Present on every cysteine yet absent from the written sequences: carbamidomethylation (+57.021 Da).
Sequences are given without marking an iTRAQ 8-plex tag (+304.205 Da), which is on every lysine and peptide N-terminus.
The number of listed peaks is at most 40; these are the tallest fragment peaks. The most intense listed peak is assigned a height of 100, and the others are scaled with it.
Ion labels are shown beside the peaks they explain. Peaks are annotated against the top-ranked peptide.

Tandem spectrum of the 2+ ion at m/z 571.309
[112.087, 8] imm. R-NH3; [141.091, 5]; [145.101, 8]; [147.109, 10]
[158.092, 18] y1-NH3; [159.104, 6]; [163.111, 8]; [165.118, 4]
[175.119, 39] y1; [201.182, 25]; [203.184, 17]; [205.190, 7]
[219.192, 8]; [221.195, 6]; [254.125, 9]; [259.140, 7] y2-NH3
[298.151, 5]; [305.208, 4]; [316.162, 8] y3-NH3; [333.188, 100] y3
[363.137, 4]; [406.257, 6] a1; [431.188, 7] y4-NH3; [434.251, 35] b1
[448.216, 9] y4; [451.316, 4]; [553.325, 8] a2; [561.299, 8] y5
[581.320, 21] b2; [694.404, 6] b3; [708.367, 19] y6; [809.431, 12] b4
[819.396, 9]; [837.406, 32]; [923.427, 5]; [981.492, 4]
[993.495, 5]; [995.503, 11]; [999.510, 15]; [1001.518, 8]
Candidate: EFLDGTR
Est. probability: 0.99
Formula: C43[13C]7H80N13[15N]O16; Monoisotopic mass: 1140.6082 Da; Bond coverage: 5 of 6; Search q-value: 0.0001; Protein's organism: Capra hircus; Stretches of unproven order: G5-T6

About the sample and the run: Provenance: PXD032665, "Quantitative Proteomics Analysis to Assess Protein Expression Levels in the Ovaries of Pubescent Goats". Biological source: Capra hircus. Recorded for this sample: strain: Anhui white goat; material: ovary; itraq mix: prepubertal and pubertal ovaries. The enzyme used for digestion was trypsin. Spectra were acquired on Q Exactive HF.